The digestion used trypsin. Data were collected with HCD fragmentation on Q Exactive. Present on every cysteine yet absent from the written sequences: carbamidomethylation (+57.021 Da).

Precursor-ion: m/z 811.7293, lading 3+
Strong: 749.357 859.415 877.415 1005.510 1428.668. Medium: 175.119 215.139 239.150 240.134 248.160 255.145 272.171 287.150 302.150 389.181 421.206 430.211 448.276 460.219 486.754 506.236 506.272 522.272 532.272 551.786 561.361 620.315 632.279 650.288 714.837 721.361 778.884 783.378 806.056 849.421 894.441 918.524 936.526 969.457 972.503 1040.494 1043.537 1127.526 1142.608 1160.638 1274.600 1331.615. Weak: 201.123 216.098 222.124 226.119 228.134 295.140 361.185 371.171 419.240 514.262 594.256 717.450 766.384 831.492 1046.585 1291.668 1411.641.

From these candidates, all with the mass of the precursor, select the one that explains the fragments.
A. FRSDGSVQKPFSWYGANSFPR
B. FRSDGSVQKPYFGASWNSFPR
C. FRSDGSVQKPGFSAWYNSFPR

The peptide is FRSDGSVQKPGFSAWYNSFPR (C). Count the b and y ions that match: 15 for A, 15 for B and 20 for C.

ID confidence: high, 99%
Ion assignments: y1 (175.119), internal VQ (228.134), y2-NH3 (255.145), y2 (272.171), b2-NH3 (287.150), y5-NH3++ (302.150), internal PGFS (389.181), y3 (419.240), internal PGFSA (460.219), b4 (506.236), y4 (506.272), b10++ (551.786), y5 (620.315), b6-H2O (632.279), b6 (650.288), y12++ (714.837), a7 (721.361), b7 (749.357), y13++ (778.884), y6 (783.378), parent-NH3+++ (806.056), a8 (849.421), b8 (877.415), y7 (969.457), b9 (1005.510), y8 (1040.494), y9 (1127.526), y10 (1274.600), y11 (1331.615), y12-NH3 (1411.641), y12 (1428.668)